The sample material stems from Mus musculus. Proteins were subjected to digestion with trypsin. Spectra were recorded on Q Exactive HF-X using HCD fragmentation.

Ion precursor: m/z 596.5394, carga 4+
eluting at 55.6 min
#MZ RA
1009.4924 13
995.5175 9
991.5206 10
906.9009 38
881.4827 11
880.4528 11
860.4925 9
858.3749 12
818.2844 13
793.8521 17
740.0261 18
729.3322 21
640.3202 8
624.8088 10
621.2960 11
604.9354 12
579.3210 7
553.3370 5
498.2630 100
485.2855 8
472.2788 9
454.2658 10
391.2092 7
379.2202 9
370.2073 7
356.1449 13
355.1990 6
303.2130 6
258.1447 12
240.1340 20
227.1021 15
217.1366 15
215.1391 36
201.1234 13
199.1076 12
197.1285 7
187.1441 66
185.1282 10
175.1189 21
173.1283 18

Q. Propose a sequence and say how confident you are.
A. TLVSAVPEESEMDPHVRDCIR (almost certain)

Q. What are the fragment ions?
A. y1 = 175.1189 | a2 = 187.1441 | b2-H2O = 197.1285 | int. PE-CO = 199.1076 | b2 = 215.1391 | int. PE = 227.1021 | int. VSA-H2O = 240.1340 | int. VSA = 258.1447 | int. SAVP = 355.1990 | int. PEE = 356.1449 | y3 = 391.2092 | b5-H2O = 454.2658 | b5 = 472.2788 | y8 2+ = 498.2630 | b6-H2O = 553.3370 | y15 3+ = 604.9354 | y10 2+ = 621.2960 | y12 2+ = 729.3322 | y13 2+ = 793.8521 | y14 2+ = 858.3749 | y7-H2O = 880.4528 | y15 2+ = 906.9009 | y8 = 995.5175

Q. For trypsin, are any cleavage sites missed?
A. 1, namely after R17.

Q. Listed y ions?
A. y1, y3, y8, y10, y12, y13, y14 and y15.

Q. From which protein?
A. Dedicator of cytokinesis protein 7 (Dock7, Q8R1A4), residues 98 to 118.